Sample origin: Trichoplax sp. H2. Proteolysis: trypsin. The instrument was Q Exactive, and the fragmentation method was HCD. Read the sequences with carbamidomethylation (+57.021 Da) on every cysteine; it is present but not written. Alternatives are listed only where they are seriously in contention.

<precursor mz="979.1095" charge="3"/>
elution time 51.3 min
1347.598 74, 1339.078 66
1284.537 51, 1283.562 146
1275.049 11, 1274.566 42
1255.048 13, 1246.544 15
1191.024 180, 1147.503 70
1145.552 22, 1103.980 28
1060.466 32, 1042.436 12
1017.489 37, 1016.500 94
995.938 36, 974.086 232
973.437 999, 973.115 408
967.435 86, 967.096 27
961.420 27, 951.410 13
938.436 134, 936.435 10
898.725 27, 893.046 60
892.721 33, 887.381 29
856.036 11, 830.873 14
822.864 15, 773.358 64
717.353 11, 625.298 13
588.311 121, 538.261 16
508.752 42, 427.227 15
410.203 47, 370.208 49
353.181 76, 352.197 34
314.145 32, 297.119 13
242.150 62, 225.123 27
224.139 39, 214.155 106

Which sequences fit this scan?
#1 QLQGQSSSEDSKDRDEEPTTEPASTGR (confidence 99%)

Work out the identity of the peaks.
588.311 y(6), 717.353 y(7), 1016.500 y(10), 508.752 y(10)++, 1145.552 y(11), 1274.566 y(12), 773.358 y(14)++, 830.873 y(15)++, 938.436 y(17)++, 995.938 y(18)++, 1103.980 y(20)++, 1191.024 y(22)++, 1255.048 y(23)++, 1283.562 y(24)++, 856.036 y(24)+++, 1347.598 y(25)++, 898.725 y(25)+++, 242.150 b(2), 370.208 b(3), 427.227 b(4), 1060.466 b(10), 1147.503 b(11), 1246.544 y(23)-NH3++, 1275.049 y(24)-NH3++, 1339.078 y(25)-NH3++, 224.139 b(2)-H2O, 225.123 b(2)-NH3, 352.197 b(3)-H2O, 353.181 b(3)-NH3, 410.203 b(4)-NH3, 538.261 b(5)-NH3, 625.298 b(6)-NH3, 1042.436 b(10)-H2O, 822.864 b(15)-NH3++, 887.381 b(16)-NH3++, 951.410 b(17)-H2O++, 214.155 a(2), 973.115 precursor-H2O+++, 973.437 precursor-NH3+++, 314.145 internal QGQ